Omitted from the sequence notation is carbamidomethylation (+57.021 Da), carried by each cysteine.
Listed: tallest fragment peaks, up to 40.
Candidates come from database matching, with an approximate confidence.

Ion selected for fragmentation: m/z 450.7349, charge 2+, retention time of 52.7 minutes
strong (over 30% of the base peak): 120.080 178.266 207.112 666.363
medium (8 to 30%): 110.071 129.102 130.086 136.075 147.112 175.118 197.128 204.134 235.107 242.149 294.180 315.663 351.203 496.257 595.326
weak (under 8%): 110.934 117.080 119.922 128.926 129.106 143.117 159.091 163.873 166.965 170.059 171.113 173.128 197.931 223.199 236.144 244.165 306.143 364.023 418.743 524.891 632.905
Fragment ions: y1 147.11, y2 294.18, y4 496.26, y5 595.33, y6 666.36, b2 235.11, b3 306.14, y1-H2O 129.10, y1-NH3 130.09, a2 207.11, int AV-CO 143.12, int AV 171.11, int AVA 242.15, immonium F 120.08
Top candidate: SFAVAMFK
Est. probability: 0.99
PTMs: none; Chemical formula: C43H65N9O10S; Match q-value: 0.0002; Neutral mass: 899.455 Da

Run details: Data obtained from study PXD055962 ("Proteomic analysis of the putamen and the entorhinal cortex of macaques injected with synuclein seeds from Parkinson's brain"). Cleavage enzyme: trypsin. Acquisition: HCD on Orbitrap Fusion Lumos.